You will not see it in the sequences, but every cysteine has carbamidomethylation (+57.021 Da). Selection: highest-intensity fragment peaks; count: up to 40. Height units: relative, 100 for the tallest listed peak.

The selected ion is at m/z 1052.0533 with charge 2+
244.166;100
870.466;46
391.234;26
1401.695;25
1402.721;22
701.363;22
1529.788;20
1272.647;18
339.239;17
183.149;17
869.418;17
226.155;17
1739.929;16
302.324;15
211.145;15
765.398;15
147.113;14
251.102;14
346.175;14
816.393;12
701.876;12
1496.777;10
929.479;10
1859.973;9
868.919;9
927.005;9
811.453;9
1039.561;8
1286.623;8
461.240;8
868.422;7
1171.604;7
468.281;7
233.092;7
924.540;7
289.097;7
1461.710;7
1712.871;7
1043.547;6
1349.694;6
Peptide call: YSLPIKETEIIDYFFPK
How sure: 99%
Close rivals: none close
Theoretical neutral mass: 2102.0976 Da
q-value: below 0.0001
Neutral mass: 2102.092 Da
Order taken from the database: Y1-S2, E9-I10, Y13-F14
Assigned peaks: 147.11 = y1, 244.17 = y2, 391.23 = y3, 701.36 = y5, 816.39 = y6, 929.48 = y7, 1171.60 = y9, 1272.65 = y10, 1401.70 = y11, 1529.79 = y12, 765.40 = y12++, 1739.93 = y14, 870.47 = y14++, 927.01 = y15++, 251.10 = b2, 461.24 = b4, 701.88 = b12++, 1712.87 = b14, 226.16 = y2-H2O, 233.09 = b2-H2O, 346.18 = b3-H2O, 1043.55 = precursor-NH3++, 183.15 = LP-CO internal, 211.15 = LP internal, 339.24 = PIK internal, 468.28 = PIKE internal

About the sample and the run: The sample under study is from Giardia duodenalis assemblage B. Trophozoite pellets lysed in 8 M urea, reduced, alkylated, acetone precipitated, trypsin digested; 500 ng injected in triplicate on EASY-nLC 1000 C18 60 min gradient, Q Exactive HF, top-15 data-dependent acquisition. Sample conditions: strain: WBC6; material: trophozoites; genotype: wild type (untransfected); medium: modified TYI-S-33. The digesting enzyme was trypsin. Peptides were fragmented with HCD and the spectra were recorded on Q Exactive HF.